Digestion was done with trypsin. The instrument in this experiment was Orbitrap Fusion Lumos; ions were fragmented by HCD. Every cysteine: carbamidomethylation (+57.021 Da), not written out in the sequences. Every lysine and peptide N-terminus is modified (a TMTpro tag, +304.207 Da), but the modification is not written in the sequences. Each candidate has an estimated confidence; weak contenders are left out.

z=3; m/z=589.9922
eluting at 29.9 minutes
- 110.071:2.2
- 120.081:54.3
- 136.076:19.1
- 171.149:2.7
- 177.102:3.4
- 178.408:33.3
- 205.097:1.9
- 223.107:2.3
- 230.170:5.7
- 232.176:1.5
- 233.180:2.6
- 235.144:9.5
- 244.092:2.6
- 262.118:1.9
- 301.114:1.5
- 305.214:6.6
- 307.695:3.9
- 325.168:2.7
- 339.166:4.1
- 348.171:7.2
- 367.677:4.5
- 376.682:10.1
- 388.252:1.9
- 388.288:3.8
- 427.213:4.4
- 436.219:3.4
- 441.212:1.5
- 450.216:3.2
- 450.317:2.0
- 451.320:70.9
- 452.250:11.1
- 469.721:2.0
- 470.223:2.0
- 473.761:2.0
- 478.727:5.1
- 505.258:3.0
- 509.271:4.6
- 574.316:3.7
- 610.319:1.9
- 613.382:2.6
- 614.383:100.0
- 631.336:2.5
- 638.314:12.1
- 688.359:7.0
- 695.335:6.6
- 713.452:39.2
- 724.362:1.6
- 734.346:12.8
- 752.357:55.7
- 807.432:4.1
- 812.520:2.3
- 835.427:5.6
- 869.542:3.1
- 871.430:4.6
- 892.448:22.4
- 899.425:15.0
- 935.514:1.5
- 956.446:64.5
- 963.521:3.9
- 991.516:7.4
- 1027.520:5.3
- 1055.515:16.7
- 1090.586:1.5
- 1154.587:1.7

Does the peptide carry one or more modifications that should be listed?
Yes, this peptide carries oxidation on M1.

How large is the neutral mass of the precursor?
1766.955 Da, obtained as 3 × (m/z − 1.00728).

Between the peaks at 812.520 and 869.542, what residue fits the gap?
The separation is 57.022, consistent with glycine (G) at residue mass 57.021.

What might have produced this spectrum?
1) M[+15.9949]GEGGFGVVYK (high)

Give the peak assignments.
imm. F: 120.081
imm. Y: 136.076
internal-GF-CO: 177.102
internal-GF: 205.097
internal-GEG: 244.092
internal-GGF: 262.118
internal-GEGG: 301.114
cleaved tag: 305.214
y2++: 307.695
y1: 451.320
b1: 452.250
b2: 509.271
b3-CH4SO: 574.316
a3: 610.319
y2: 614.383
b4-CH4SO: 631.336
b3: 638.314
b5-CH4SO: 688.359
b4: 695.335
y3: 713.452
a5: 724.362
b5-H2O: 734.346
b5: 752.357
y4: 812.520
b6-CH4SO: 835.427
y5: 869.542
a6: 871.430
b7-CH4SO: 892.448
b6: 899.425
b7: 956.446
b8-CH4SO: 991.516
a8: 1027.520
b8: 1055.515
b9-CH4SO: 1090.586
b9: 1154.587

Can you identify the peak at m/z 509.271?
The annotation at m/z 509.271 is b2, which stands for the first 2 residues (MG), charge 1+.